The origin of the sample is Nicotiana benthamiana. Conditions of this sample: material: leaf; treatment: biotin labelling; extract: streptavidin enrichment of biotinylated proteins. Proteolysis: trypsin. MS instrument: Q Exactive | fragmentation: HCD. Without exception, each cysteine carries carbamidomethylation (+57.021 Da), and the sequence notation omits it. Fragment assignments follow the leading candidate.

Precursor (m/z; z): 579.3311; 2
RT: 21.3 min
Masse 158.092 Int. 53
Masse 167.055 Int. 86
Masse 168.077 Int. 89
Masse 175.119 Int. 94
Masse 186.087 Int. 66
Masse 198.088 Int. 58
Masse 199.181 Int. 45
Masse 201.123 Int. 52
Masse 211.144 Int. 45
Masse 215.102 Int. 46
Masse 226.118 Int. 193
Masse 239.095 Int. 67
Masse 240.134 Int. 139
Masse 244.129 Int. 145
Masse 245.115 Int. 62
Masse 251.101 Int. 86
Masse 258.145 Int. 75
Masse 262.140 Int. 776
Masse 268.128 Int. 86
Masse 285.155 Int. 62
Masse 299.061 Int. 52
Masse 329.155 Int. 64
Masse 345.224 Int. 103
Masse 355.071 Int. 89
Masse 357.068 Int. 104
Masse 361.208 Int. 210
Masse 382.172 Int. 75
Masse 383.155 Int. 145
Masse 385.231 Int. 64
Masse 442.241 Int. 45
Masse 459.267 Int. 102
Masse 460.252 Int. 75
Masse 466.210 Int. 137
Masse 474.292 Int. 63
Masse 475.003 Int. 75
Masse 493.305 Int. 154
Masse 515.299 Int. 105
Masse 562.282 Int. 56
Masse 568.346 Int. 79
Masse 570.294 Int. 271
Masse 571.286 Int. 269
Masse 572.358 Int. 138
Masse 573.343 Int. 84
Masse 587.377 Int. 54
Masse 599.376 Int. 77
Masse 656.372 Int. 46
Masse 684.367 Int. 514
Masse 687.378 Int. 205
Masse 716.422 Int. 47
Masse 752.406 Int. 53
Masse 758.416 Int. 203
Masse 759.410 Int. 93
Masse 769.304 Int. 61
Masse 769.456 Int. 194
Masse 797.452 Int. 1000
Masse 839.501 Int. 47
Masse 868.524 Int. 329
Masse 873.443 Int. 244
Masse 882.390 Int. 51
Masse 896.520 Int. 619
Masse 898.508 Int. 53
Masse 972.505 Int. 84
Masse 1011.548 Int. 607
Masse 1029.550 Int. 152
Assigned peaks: 215.102 int. VD; 244.129 y2-H2O; 245.115 y2-NH3; 262.140 y2; 329.155 b3; 361.208 y3; 442.241 b4; 474.292 y4; 493.305 y8++; 571.286 b5; 587.377 y5; 656.372 a6; 684.367 b6; 716.422 y6; 769.456 a7; 797.452 b7; 868.524 a8; 896.520 b8; 1011.548 b9
Best match: GDRLELLVDK [50%] / GDRIELLVDK [50%]
The I/L forms fit the peaks equally well.